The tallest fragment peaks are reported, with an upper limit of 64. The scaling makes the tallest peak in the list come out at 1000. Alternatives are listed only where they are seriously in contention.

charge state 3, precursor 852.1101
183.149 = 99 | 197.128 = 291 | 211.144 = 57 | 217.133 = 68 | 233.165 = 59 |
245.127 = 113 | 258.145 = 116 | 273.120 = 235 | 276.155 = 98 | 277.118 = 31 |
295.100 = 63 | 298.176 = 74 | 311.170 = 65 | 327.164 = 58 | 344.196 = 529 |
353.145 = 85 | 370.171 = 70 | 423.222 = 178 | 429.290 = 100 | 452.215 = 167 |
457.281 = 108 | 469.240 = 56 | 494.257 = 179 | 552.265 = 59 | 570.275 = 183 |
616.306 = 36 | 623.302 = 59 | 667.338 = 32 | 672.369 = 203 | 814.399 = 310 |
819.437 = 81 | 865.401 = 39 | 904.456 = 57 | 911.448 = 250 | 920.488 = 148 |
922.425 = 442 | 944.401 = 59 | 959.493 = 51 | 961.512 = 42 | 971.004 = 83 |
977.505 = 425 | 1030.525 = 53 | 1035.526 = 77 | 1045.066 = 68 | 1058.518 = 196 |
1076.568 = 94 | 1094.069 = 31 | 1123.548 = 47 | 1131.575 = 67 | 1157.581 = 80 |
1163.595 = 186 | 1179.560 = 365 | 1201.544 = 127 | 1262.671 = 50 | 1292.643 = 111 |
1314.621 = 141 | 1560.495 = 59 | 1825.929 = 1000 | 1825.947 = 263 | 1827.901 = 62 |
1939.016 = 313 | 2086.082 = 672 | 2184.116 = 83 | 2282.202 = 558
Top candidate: no peptide assigned
Precursor neutral mass: 2553.308 Da

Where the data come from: Sample source (organism): Verticillium dahliae JR2. Experimental condition: strain: JR2; material: mycelium; medium: simulated xylem medium; time: 2 days; extract: GFP pull-down eluate. The digestion used trypsin. MS used: Q Exactive HF. Charge deconvolution was applied to those fragments whose charge was readable.